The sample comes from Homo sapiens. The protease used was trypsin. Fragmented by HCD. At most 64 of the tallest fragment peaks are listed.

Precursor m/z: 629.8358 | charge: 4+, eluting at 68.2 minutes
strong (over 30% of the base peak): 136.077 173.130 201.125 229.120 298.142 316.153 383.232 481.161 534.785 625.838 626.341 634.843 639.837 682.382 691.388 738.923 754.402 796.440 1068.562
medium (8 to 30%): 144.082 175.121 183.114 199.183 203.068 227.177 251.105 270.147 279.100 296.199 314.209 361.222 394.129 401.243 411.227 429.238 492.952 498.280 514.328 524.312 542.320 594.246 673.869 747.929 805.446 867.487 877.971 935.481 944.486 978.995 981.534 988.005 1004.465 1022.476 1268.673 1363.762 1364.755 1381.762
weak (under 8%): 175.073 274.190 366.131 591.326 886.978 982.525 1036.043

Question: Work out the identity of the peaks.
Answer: 136.077 is Imm-Y | 175.073 is int(DS-CO) | 175.121 is y1 | 199.183 is int(LL-CO) | 201.125 is a2 | 203.068 is int(DS) | 227.177 is int(LL) | 229.120 is b2 | 251.105 is int(DY-CO) | 274.190 is y2 | 279.100 is int(DY) | 296.199 is int(SLL-H2O) | 298.142 is b3-H2O | 314.209 is int(SLL) | 316.153 is b3 | 361.222 is y3 | 366.131 is int(SDY) | 394.129 is int(DYD) | 401.243 is a4 | 411.227 is b4-H2O | 429.238 is b4 | 481.161 is int(SDYD) | 498.280 is y4 | 514.328 is a5 | 524.312 is b5-H2O | 534.785 is y9++ | 542.320 is b5 | 591.326 is y10++ | 625.838 is y11-H2O++ | 626.341 is y5 | 634.843 is y11++ | 682.382 is y12-H2O++ | 691.388 is y12++ | 738.923 is y13-H2O++ | 747.929 is y13++ | 754.402 is y6 | 796.440 is y14-H2O++ | 805.446 is y14++ | 867.487 is y7 | 877.971 is y15-H2O++ | 886.978 is y15++ | 935.481 is y16-H2O++ | 944.486 is y16++ | 978.995 is y17-H2O++ | 981.534 is y8 | 988.005 is y17++ | 1004.465 is b9-H2O | 1022.476 is b9 | 1036.043 is y18-NH3++ | 1068.562 is y9 | 1268.673 is y11 | 1363.762 is y12-H2O | 1364.755 is y12-H2O isotope | 1381.762 is y12

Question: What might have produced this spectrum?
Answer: LDSLLSDYDILSLSNIQQHSVR [0.99]

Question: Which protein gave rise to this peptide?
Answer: Disintegrin and metalloproteinase domain-containing protein 17 (ADAM17, P78536), residues 35 to 56.

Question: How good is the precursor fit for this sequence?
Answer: By calculation the m/z is 629.8302, which means an error of +8.8 ppm.